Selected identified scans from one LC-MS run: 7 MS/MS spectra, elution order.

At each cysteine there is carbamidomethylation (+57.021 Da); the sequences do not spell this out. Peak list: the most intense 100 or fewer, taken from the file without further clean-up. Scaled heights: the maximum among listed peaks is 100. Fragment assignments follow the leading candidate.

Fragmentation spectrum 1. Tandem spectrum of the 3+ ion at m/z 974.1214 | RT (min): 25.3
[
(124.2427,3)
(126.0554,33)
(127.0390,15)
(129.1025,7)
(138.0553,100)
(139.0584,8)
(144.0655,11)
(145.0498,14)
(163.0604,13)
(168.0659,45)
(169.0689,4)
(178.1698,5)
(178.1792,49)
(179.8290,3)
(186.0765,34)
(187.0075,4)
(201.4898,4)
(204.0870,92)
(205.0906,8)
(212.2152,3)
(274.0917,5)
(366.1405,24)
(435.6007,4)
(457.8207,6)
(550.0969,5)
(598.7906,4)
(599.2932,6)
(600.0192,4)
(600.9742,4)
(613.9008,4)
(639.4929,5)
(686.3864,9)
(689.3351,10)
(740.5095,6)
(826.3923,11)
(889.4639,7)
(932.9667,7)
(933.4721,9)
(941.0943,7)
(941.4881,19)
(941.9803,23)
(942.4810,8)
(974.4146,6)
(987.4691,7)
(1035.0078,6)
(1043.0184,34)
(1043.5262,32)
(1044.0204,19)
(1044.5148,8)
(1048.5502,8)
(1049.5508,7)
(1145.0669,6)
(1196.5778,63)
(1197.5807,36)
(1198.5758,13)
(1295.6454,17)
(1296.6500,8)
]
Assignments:
689.34,y6
826.39,y7 +H
1196.58,y11
598.79,y11^2
1295.65,y12 +V
686.39,b7
138.06,ox HexNAc fragment
144.07,ox HexNAc fragment
168.07,ox HexNAc-2H2O
186.08,ox HexNAc-H2O
204.09,ox HexNAc
366.14,ox HexHexNAc
941.49,Y0^2
1043.02,Y1^2
139.06,ox HexNAc fragment 13C
169.07,ox HexNAc-2H2O 13C
205.09,ox HexNAc 13C
1043.53,Y1^2 13C
1044.02,Y1^2 13C2
1044.51,Y1^2 13C3
1197.58,y11 13C
1198.58,y11 13C2
1296.65,y12 13C
Leading candidate: KNASSVVPSSVHNSANQR with an N-glycan of about 1038 Da, composition not settled
Match confidence: 90%
Measured neutral mass: 2919.342 Da

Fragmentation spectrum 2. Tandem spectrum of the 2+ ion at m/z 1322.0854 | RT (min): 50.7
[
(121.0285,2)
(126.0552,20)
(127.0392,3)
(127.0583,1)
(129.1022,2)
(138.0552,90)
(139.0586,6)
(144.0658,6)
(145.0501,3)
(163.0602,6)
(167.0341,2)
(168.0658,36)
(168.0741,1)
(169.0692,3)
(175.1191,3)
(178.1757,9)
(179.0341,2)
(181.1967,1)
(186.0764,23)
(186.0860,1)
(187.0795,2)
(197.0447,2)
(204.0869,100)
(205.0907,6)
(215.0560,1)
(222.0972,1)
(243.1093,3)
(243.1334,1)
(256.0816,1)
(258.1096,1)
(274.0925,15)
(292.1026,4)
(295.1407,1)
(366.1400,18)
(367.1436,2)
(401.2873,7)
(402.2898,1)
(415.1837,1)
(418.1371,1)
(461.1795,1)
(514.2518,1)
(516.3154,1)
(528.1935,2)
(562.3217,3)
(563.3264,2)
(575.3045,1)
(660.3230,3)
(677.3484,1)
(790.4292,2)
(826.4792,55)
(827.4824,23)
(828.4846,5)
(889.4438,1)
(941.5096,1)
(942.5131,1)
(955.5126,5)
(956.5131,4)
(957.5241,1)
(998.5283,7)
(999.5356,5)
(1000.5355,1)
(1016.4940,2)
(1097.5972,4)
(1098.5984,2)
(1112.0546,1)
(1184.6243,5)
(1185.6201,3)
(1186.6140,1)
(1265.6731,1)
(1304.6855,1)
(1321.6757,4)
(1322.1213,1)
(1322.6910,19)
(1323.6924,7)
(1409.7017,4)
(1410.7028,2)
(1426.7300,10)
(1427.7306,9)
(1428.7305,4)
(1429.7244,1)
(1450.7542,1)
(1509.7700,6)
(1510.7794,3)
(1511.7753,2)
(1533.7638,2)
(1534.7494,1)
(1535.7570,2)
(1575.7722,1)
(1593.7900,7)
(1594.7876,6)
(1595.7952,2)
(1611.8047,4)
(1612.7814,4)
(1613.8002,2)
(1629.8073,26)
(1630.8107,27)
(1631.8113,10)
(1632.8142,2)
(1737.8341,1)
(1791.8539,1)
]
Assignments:
175.12,y1 +R
401.29,y3 +LI
516.32,y4 +D
826.48,y7 +PNV
941.51,y8 +D
998.53,y9 +G
1097.60,y10 +V
1184.62,y11 +S
243.11,b2 +NQ
138.06,ox HexNAc fragment
144.07,ox HexNAc fragment
168.07,ox HexNAc-2H2O
186.08,ox HexNAc-H2O
204.09,ox HexNAc
366.14,ox HexHexNAc
528.19,ox Hex2HexNAc
1426.73,Y0
1629.81,Y1
139.06,ox HexNAc fragment 13C
169.07,ox HexNAc-2H2O 13C
187.08,ox HexNAc-H2O 13C
205.09,ox HexNAc 13C
367.14,ox HexHexNAc 13C
402.29,y3 13C
827.48,y7 13C
828.48,y7 13C2
942.51,y8 13C
999.54,y9 13C
1000.54,y9 13C2
1098.60,y10 13C
1185.62,y11 13C
1186.61,y11 13C2
1427.73,Y0 13C
1428.73,Y0 13C2
1429.72,Y0 13C3
1630.81,Y1 13C
1631.81,Y1 13C2
1632.81,Y1 13C3
Leading candidate: NQSVGDPNVDLIR with an N-glycan of about 1216 Da, composition not settled
Match confidence: 90%
Measured neutral mass: 2642.156 Da

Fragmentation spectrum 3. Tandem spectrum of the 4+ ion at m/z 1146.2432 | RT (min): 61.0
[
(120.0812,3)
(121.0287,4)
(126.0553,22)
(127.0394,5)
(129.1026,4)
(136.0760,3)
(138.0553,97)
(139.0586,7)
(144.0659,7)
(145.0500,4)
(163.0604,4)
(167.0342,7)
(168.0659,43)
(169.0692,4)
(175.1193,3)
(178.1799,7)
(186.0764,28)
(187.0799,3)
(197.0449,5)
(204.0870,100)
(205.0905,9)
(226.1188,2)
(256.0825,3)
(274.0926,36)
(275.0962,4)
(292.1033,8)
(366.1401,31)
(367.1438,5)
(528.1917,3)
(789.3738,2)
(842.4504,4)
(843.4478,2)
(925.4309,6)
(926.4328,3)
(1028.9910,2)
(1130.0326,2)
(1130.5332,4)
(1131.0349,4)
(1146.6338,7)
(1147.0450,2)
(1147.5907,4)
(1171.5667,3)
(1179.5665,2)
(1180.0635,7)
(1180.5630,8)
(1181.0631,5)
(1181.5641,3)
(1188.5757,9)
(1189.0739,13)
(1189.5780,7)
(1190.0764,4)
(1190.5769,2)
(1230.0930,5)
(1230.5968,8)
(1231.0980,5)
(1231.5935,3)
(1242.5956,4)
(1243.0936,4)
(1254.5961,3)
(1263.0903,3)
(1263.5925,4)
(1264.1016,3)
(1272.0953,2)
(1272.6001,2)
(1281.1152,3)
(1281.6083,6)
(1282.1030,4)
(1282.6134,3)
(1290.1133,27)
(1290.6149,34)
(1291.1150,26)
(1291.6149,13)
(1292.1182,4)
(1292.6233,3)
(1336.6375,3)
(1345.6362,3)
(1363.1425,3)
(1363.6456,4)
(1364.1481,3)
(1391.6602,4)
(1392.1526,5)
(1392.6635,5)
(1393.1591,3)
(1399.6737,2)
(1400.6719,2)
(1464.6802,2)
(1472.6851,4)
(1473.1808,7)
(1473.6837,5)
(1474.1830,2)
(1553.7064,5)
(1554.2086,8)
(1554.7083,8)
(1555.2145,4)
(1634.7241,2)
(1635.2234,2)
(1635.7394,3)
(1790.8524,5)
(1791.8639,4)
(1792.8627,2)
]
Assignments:
925.43,b8
1171.57,b10 +FV
1399.67,b12 +VE
1790.85,b15 +YID
129.10,y1-H2O
138.06,ox HexNAc fragment
144.07,ox HexNAc fragment
168.07,ox HexNAc-2H2O
186.08,ox HexNAc-H2O
204.09,ox HexNAc
274.09,ox NeuAc-H2O
292.10,ox NeuAc
366.14,ox HexHexNAc
528.19,ox Hex2HexNAc
1290.11,Y1^2
1363.14,Y1+Fuc^2
1391.66,Y2^2
1464.68,Y2+Fuc^2
1472.69,Y3^2
1553.71,Y4^2
1634.72,Y5^2
120.08,imm F
136.08,imm Y
139.06,ox HexNAc fragment 13C
169.07,ox HexNAc-2H2O 13C
187.08,ox HexNAc-H2O 13C
205.09,ox HexNAc 13C
275.10,ox NeuAc-H2O 13C
367.14,ox HexHexNAc 13C
926.43,b8 13C
1290.61,Y1^2 13C
1291.12,Y1^2 13C2
1291.61,Y1^2 13C3
1363.65,Y1+Fuc^2 13C
1364.15,Y1+Fuc^2 13C2
1392.15,Y2^2 13C
1392.66,Y2^2 13C2
1393.16,Y2^2 13C3
1400.67,b12 13C
1473.18,Y3^2 13C
1473.68,Y3^2 13C2
1474.18,Y3^2 13C3
1554.21,Y4^2 13C
1554.71,Y4^2 13C2
1555.21,Y4^2 13C3
1635.22,Y5^2 13C
1791.86,b15 13C
1792.86,b15 13C2
Leading candidate: HNFRPGTDFVVEYIDSNHTK carrying about 2206 Da of N-glycan of unsettled composition
Match confidence: 90%
Measured neutral mass: 4580.944 Da

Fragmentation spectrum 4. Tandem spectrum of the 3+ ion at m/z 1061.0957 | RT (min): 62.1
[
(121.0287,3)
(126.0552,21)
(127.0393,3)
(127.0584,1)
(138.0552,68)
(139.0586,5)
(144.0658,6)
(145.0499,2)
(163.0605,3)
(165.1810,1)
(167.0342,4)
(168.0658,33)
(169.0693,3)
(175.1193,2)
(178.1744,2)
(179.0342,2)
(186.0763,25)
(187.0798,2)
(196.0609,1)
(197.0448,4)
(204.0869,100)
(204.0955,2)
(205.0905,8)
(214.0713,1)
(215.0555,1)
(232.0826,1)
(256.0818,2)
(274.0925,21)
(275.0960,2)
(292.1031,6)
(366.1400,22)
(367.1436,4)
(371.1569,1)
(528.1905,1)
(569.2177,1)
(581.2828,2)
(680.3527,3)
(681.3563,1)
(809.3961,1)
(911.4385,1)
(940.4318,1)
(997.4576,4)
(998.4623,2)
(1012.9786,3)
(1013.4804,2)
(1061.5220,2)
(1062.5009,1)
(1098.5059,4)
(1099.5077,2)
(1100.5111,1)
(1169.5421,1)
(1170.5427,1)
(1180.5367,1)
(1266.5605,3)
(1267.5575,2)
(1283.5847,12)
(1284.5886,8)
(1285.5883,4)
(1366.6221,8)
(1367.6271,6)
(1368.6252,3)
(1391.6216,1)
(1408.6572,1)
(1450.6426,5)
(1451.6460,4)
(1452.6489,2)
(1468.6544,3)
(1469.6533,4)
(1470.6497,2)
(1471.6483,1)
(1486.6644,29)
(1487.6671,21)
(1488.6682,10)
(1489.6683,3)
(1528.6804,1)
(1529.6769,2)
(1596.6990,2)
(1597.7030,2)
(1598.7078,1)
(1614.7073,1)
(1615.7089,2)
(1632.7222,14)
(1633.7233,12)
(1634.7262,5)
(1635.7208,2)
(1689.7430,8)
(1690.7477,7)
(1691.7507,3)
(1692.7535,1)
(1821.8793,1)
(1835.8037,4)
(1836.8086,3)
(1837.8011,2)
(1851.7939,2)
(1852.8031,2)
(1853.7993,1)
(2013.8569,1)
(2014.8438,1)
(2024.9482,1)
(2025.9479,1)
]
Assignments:
175.12,y1 +R
581.28,y4 +GWY
680.35,y5 +V
809.40,y6 +E
997.46,y8 +GM
1098.51,y9 +T
1169.54,y10 +A
138.06,ox HexNAc fragment
144.07,ox HexNAc fragment
168.07,ox HexNAc-2H2O
186.08,ox HexNAc-H2O
204.09,ox HexNAc
274.09,ox NeuAc-H2O
292.10,ox NeuAc
366.14,ox HexHexNAc
1283.58,Y0
1486.66,Y1
1632.72,Y1+Fuc
1689.74,Y2
1835.80,Y2+Fuc
1851.79,Y3
2013.86,Y4
139.06,ox HexNAc fragment 13C
169.07,ox HexNAc-2H2O 13C
187.08,ox HexNAc-H2O 13C
205.09,ox HexNAc 13C
275.10,ox NeuAc-H2O 13C
367.14,ox HexHexNAc 13C
681.36,y5 13C
998.46,y8 13C
1099.51,y9 13C
1100.51,y9 13C2
1170.54,y10 13C
1284.59,Y0 13C
1285.59,Y0 13C2
1487.67,Y1 13C
1488.67,Y1 13C2
1489.67,Y1 13C3
1633.72,Y1+Fuc 13C
1634.73,Y1+Fuc 13C2
1635.72,Y1+Fuc 13C3
1690.75,Y2 13C
1691.75,Y2 13C2
1692.75,Y2 13C3
1836.81,Y2+Fuc 13C
1837.80,Y2+Fuc 13C2
1852.80,Y3 13C
1853.80,Y3 13C2
2014.84,Y4 13C
Leading candidate: N(HexNAc4Hex4Fuc1NeuAc1)ATGMEVGWYR
Match confidence: 90%
Monoisotopic mass: 3180.2586 Da | Backbone bonds with an ion: 7 of 10 | Measured neutral mass: 3180.265 Da | Stretches of unproven order: G4-M5, G8-Y10

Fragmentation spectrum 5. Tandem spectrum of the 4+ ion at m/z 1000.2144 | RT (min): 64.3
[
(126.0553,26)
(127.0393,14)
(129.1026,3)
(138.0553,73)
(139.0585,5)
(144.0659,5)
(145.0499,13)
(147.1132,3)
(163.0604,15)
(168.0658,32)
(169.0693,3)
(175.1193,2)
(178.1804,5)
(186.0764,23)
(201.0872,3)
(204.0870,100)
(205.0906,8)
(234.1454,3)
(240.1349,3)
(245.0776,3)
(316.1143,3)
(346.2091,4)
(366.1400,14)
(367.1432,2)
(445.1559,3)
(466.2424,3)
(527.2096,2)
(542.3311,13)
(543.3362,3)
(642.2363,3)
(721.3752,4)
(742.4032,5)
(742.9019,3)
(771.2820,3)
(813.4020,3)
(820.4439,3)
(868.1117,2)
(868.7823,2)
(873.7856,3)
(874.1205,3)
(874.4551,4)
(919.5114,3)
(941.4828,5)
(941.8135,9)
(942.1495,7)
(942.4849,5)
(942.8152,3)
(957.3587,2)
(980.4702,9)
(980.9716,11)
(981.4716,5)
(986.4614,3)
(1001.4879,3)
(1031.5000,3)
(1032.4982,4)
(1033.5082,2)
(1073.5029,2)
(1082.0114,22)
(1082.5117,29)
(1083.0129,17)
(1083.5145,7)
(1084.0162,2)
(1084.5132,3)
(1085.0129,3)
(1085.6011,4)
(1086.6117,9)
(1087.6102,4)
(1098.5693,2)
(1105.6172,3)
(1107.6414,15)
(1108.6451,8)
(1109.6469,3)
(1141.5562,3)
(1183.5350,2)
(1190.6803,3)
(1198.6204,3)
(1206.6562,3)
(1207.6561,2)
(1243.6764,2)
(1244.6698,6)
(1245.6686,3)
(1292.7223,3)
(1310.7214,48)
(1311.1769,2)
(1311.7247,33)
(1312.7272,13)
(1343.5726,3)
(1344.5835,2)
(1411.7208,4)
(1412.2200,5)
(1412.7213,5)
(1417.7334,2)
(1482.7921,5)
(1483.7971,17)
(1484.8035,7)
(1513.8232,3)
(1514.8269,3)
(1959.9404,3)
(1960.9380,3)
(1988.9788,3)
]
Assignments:
147.11,y1 +K
346.21,y3 +AQ
542.33,y5 +PV
466.24,b5
986.46,b9
1198.62,b11 +VL
129.10,y1-H2O
138.06,ox HexNAc fragment
144.07,ox HexNAc fragment
168.07,ox HexNAc-2H2O
186.08,ox HexNAc-H2O
204.09,ox HexNAc
366.14,ox HexHexNAc
873.79,Y0^3
941.48,Y1^3
1411.72,Y1^2
245.08,internal-ED
139.06,ox HexNAc fragment 13C
169.07,ox HexNAc-2H2O 13C
205.09,ox HexNAc 13C
367.14,ox HexHexNAc 13C
543.34,y5 13C
874.12,Y0^3 13C
874.46,Y0^3 13C2
941.81,Y1^3 13C
942.15,Y1^3 13C2
942.48,Y1^3 13C3
1412.22,Y1^2 13C
1412.72,Y1^2 13C2
Leading candidate: GSALHEDIYVLHDN(HexNAc2Hex6)GTLEIPVAQK
Match confidence: 90%
Monoisotopic mass: 3996.8097 Da | Backbone bonds with an ion: 6 of 23 | Measured neutral mass: 3996.828 Da | Stretches of unproven order: G1-H5, E6-Y9, V10-L11, H12-I19, P20-V21, A22-Q23

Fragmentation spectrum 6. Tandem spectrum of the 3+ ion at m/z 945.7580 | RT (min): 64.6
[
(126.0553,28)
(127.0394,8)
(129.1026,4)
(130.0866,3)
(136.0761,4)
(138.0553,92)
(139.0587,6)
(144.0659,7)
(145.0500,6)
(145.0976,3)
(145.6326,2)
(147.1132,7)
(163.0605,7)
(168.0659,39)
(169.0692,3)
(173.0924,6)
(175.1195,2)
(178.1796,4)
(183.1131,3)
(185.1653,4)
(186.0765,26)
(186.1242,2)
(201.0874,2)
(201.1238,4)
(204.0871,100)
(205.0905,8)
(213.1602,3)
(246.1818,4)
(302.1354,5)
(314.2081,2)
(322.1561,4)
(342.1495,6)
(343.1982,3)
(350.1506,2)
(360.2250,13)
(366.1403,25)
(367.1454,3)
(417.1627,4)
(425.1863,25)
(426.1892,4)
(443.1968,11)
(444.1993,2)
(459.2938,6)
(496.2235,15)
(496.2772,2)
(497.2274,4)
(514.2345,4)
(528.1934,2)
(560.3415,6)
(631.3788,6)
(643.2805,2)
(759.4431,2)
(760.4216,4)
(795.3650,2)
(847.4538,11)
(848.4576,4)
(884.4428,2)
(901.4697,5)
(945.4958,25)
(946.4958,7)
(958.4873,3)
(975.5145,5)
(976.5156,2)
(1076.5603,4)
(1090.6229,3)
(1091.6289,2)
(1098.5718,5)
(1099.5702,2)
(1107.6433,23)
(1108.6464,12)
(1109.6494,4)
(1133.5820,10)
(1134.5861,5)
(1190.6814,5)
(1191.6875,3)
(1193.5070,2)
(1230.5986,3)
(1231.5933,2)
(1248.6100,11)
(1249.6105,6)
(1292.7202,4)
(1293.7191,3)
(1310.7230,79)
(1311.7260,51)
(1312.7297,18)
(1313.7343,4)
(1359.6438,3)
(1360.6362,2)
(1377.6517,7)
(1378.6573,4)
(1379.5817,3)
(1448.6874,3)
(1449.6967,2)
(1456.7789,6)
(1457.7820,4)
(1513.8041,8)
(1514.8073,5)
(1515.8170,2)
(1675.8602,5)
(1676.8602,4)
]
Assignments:
147.11,y1 +K
496.28,y4 +FTT
213.16,b2 +VL
314.21,b3 +T
759.44,b7
129.10,y1-H2O
130.09,y1-NH3
185.17,a2
138.06,ox HexNAc fragment
144.07,ox HexNAc fragment
168.07,ox HexNAc-2H2O
186.08,ox HexNAc-H2O
204.09,ox HexNAc
366.14,ox HexHexNAc
528.19,ox Hex2HexNAc
1107.64,Y0
1310.72,Y1
1456.78,Y1+Fuc
1513.80,Y2
1675.86,Y3
139.06,ox HexNAc fragment 13C
169.07,ox HexNAc-2H2O 13C
205.09,ox HexNAc 13C
367.15,ox HexHexNAc 13C
1108.65,Y0 13C
1109.65,Y0 13C2
1311.73,Y1 13C
1312.73,Y1 13C2
1313.73,Y1 13C3
1457.78,Y1+Fuc 13C
1514.81,Y2 13C
1515.82,Y2 13C2
1676.86,Y3 13C
Leading candidate: VLTLAN(HexNAc3Hex6Fuc1)FTTK
Match confidence: 90%
Monoisotopic mass: 2834.2465 Da | Backbone bonds with an ion: 5 of 9 | Measured neutral mass: 2834.252 Da | Stretches of unproven order: V1-L2, L4-N6

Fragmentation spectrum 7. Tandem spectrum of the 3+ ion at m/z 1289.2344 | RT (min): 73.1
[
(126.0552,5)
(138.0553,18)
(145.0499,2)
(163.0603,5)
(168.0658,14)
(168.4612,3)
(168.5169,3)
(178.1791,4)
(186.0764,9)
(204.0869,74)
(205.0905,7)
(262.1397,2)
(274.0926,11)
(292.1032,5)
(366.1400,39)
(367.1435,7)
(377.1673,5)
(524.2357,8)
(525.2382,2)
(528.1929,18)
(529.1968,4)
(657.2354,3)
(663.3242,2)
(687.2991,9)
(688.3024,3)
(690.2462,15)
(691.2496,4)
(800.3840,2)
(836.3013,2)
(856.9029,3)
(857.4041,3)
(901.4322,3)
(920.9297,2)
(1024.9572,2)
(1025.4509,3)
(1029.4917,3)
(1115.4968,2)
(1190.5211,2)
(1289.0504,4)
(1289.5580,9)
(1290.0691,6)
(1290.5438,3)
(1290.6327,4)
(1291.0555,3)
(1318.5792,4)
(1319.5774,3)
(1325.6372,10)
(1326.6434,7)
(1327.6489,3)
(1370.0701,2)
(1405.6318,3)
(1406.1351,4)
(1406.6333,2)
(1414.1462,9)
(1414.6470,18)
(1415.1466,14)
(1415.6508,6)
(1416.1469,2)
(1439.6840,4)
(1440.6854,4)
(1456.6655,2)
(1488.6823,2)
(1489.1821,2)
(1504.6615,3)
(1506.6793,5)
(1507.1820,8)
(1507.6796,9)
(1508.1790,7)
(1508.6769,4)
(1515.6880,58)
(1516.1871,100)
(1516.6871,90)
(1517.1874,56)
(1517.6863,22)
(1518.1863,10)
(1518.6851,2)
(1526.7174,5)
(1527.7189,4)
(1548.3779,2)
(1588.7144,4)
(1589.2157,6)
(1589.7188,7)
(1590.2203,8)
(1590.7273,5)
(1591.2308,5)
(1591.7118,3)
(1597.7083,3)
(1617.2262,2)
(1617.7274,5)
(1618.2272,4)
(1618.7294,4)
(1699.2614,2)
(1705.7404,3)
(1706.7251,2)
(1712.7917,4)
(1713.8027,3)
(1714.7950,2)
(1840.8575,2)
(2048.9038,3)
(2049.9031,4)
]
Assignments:
262.14,y2 +DK
377.17,y3 +D
524.24,y4 +F
687.30,y5 +Y
800.38,y6 +L
901.43,y7 +T
1029.49,y8 +Q
1325.64,y11 +PAQ
663.32,y11^2
1439.68,y12 +N
1526.72,y13 +S
1712.79,y14 +W
856.90,y14^2
1840.86,y15 +Q
920.93,y15^2
1115.50,b10
138.06,ox HexNAc fragment
168.07,ox HexNAc-2H2O
186.08,ox HexNAc-H2O
204.09,ox HexNAc
366.14,ox HexHexNAc
528.19,ox Hex2HexNAc
1414.15,Y0^2
1515.69,Y1^2
1588.71,Y1+Fuc^2
1617.23,Y2^2
205.09,ox HexNAc 13C
367.14,ox HexHexNAc 13C
525.24,y4 13C
529.20,ox Hex2HexNAc 13C
688.30,y5 13C
857.40,y14^2 13C
1326.64,y11 13C
1327.65,y11 13C2
1414.65,Y0^2 13C
1415.15,Y0^2 13C2
1415.65,Y0^2 13C3
1440.69,y12 13C
1516.19,Y1^2 13C
1516.69,Y1^2 13C2
1517.19,Y1^2 13C3
1527.72,y13 13C
1589.22,Y1+Fuc^2 13C
1589.72,Y1+Fuc^2 13C2
1590.22,Y1+Fuc^2 13C3
1617.73,Y2^2 13C
1618.23,Y2^2 13C2
1618.73,Y2^2 13C3
1713.80,y14 13C
1714.80,y14 13C2
Leading candidate: VDQNDNTSLQWSNPAQQTLYFDDK, glycosylated (about 1038 Da of glycan, composition uncertain)
Match confidence: 90%
Measured neutral mass: 3864.681 Da

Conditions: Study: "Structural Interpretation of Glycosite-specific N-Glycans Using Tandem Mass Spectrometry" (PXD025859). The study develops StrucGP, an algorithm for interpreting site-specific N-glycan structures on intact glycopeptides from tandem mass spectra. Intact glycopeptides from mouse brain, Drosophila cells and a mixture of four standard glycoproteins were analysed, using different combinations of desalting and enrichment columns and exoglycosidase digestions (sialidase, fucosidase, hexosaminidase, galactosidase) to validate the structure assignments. Proteins reduced (DTT), alkylated (iodoacetamide), trypsin digested twice, desalted on C18/HLB; intact glycopeptides enriched by Oasis MAX and/or ZIC-HILIC in different orders; some treated with exoglycosidases; LC-MS/MS on Orbitrap Fusion Lumos with stepped collision energy. Experimental condition: organism: Mus musculus; material: brain; treatment: hexosaminidase. Proteins were digested with trypsin. Spectra from Orbitrap Fusion Lumos, fragmentation method HCD.